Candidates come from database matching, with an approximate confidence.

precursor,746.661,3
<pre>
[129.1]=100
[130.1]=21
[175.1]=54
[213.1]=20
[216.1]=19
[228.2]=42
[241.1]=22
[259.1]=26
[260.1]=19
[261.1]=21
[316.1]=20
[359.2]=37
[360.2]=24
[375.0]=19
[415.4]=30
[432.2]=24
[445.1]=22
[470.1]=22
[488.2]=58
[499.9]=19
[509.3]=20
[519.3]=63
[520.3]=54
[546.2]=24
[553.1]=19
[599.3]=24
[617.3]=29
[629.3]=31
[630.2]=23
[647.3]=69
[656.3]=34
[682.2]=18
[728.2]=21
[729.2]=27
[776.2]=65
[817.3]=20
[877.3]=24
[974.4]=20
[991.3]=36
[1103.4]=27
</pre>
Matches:
1) MK[+42.0106]PAM[+15.9949]ETAAEENTEQSQER, probability 0.60
2) M[+15.9949]K[+42.0106]PAMETAAEENTEQSQER, probability 0.30
3) [+42.0106]-M[+15.9949]KPAMETAAEENTEQSQER, probability 0.05
From protein: Neuronal membrane glycoprotein M6-b (Gpm6b, P35803) | Protein positions: 1-19 | Taxon: Mus musculus
Peak identities (first sequence): 175.1 is y1 +R; 432.2 is y3 +QE; 519.3 is y4 +S; 647.3 is y5 +Q; 776.2 is y6 +E; 877.3 is y7 +T; 991.3 is y8 +N; 470.1 is b4; 617.3 is b5 +M[+15.9949]; 629.3 is y5-H2O; 974.4 is y8-NH3; 599.3 is b5-H2O; 728.2 is b6-H2O; 729.2 is b6-NH3

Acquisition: The specimen is from Mus musculus. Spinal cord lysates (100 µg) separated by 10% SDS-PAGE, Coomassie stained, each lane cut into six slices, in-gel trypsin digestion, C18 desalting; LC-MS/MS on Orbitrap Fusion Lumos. Sample conditions: material: spinal cord lysate; extract: SDS-PAGE gel slice, in-gel trypsin digest. Source instrument: Orbitrap Fusion Lumos. The fragment scans are low resolution (about ±0.5 m/z).